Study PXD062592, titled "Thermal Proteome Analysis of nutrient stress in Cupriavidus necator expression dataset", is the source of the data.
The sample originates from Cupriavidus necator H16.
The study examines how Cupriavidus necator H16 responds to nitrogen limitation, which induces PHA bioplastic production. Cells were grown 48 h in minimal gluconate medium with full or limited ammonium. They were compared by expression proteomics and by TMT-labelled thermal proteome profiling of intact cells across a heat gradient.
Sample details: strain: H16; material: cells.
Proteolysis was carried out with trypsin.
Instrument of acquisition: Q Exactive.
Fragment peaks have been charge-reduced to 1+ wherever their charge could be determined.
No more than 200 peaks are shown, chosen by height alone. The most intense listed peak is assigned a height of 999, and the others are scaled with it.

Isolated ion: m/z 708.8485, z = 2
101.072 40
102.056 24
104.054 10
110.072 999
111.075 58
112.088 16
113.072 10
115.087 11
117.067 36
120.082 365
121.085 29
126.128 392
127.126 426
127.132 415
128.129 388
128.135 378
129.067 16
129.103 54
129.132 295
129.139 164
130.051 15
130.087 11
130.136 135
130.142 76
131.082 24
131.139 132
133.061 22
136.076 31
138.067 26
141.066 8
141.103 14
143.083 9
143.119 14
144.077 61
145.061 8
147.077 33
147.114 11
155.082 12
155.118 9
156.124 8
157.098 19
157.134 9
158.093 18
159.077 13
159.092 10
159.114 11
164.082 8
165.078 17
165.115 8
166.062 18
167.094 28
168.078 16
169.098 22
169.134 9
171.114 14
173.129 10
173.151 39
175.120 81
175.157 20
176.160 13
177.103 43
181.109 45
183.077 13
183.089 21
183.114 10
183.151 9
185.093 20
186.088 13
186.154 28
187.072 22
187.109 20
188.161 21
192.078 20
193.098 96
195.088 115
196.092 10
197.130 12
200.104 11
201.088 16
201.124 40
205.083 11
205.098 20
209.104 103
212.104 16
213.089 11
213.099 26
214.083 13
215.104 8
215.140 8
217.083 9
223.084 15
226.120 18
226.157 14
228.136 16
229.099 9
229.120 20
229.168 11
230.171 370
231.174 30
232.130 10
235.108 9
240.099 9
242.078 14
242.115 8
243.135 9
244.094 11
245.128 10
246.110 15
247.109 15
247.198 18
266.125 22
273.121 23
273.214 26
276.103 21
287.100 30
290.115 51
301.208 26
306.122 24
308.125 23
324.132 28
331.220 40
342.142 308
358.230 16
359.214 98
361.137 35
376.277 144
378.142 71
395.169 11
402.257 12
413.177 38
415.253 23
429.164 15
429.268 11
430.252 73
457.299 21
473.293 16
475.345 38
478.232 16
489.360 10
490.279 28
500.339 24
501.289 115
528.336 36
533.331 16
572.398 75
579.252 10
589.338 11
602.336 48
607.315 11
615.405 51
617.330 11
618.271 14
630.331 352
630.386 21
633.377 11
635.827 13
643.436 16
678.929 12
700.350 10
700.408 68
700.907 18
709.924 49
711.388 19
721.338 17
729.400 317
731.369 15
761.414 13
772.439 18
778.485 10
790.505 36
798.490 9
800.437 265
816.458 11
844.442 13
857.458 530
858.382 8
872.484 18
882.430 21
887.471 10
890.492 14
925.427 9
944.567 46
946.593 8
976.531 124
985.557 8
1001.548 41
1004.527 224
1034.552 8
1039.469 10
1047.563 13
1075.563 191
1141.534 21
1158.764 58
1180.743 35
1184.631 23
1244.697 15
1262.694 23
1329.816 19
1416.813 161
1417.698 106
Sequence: [TMT6plex]-EAAEVAGFAHGE
Certainty: 99%
Modified residues: a TMT 6/10/11-plex tag on the N-terminus
Molecular formula: C59[13C]4H94N15[15N]O21
Theoretical neutral mass: 1415.6884 Da
Explained intensity: 72%
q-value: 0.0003
Protein: DRBM domain-containing protein (H16_A1154, Q0KCH6)
Neutral mass: 1415.682 Da
Stretches of unproven order: G11-E12
Assigned peaks: 110.072 is imm H, 857.458 is b7, 127.126 is reporter ion, 127.132 is reporter ion, 126.128 is reporter ion, 128.129 is reporter ion, 128.135 is reporter ion, 230.171 is tag ion, 120.082 is imm F, 630.331 is b4, 729.400 is b5, 342.142 is y3, 129.132 is reporter ion, 800.437 is b6, 1004.527 is b8, 1075.563 is b9, 129.139 is reporter ion, 130.136 is reporter ion, 131.139 is reporter ion, 976.531 is a8, 195.088 is int(HG), 501.289 is b3, 209.104 is int(AH), 359.214 is b1, 130.142 is reporter ion, 430.252 is b2, 111.075 is imm H isotope, 602.336 is a4, 181.109 is int(AH-28), 177.103 is int(GF-28), 331.220 is a1, 201.124 is int(EV-28), 101.072 is int(AG-28), 413.177 is y4, 231.174 is tag ion isotope, 121.085 is imm F isotope, 167.094 is int(HG-28), 324.132 is y3-18, 102.056 is imm E, 266.125 is int(AHG), 187.072 is y2-18, 229.120 is int(EV), 205.098 is int(GF), 711.388 is b5-18, 772.439 is a6, 228.136 is int(VAG), 129.067 is int(AG), 201.088 is int(AE), 473.293 is a3, 130.051 is y1-18, 171.114 is int(VA), 143.119 is int(VA-28), 183.077 is int(AE-18), 402.257 is a2, 395.169 is y4-18, 115.087 is int(AA-28), 205.083 is y2, 196.092 is int(HG) isotope, 143.083 is int(AA)